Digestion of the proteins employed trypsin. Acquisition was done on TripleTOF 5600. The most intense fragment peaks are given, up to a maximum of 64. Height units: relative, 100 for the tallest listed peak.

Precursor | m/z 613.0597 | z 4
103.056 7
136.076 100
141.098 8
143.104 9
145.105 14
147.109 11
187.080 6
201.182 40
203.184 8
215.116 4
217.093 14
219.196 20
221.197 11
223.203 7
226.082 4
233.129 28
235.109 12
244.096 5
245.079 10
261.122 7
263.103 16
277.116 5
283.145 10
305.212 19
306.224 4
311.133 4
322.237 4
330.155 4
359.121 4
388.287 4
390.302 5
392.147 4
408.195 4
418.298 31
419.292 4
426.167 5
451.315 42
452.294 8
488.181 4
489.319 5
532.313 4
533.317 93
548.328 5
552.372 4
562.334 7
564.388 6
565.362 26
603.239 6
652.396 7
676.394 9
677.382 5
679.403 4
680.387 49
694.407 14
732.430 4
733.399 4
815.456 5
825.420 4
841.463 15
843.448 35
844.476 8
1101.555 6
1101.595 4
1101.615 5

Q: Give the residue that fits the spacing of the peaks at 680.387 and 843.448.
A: The distance between the peaks is 163.061, which fits the residue mass of tyrosine (Y), 163.063.

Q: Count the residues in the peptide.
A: Residue count: 14.

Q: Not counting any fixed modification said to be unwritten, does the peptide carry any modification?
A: Affirmative: an iTRAQ 8-plex tag on the N-terminus and an iTRAQ 8-plex tag on K14.

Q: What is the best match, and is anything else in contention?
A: [+304.2054]-IDFYFDENPYFENK[+304.2054]
Assignment confidence: secure, 99%

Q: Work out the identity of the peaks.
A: 136.076 = Y immonium, 233.129 = int(PY-CO), 235.109 = int(DF-CO), 261.122 = int(PY), 263.103 = int(DF), 277.116 = int(FE), 305.212 = whole tag, 390.302 = a1, 418.298 = b1, 426.167 = int(DFY), 451.315 = y1, 533.317 = b2, 548.328 = y2-NH3, 565.362 = y2, 652.396 = a3, 676.394 = y3-H2O, 677.382 = y3-NH3, 680.387 = b3, 694.407 = y3, 815.456 = a4, 841.463 = y4, 843.448 = b4, 1101.595 = y6

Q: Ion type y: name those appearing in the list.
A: y1, y2, y3, y4 and y6.